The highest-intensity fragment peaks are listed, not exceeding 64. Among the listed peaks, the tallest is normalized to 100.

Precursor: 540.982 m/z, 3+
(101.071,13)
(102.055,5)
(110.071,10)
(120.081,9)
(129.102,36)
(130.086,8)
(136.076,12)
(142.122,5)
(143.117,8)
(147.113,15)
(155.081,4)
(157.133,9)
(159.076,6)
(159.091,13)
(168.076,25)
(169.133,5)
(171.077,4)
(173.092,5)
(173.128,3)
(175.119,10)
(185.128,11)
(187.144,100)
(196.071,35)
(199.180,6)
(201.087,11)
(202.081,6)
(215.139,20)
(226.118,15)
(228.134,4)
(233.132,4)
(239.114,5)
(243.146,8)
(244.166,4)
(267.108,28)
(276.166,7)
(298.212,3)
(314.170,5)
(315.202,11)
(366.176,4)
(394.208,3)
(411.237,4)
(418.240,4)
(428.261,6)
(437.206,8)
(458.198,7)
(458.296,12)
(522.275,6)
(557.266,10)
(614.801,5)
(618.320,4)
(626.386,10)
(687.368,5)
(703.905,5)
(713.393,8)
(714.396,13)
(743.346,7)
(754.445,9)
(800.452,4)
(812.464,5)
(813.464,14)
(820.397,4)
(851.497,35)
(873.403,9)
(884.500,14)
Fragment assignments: y1 at 147.11, y4 at 458.30, y6 at 626.39, y8 at 754.45, y9 at 851.50, y14^2+ at 703.91, b2 at 215.14, y1-18 at 129.10, y1-17 at 130.09, a2 at 187.14, int. PGA at 226.12, int. IAE at 314.17, int. PGAPA at 394.21, imm. E at 102.06
Match: TIAELNKPGAPAPTLK [good, 90%]
Mods: none; Intensity explained: 40%; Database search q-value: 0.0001; Source protein: Succinate dehydrogenase [ubiquinone] flavoprotein subunit, mitochondrial (SdhA, Q94523); Protein's organism: Drosophila melanogaster; Stretches of unproven order: T1-I2, A3-K7, G9-A10, P11-A12, P13-L15

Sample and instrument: Organism of origin: Drosophila melanogaster. Protease used: trypsin. The fragmentation method was HCD, and the measurements were made on Q Exactive.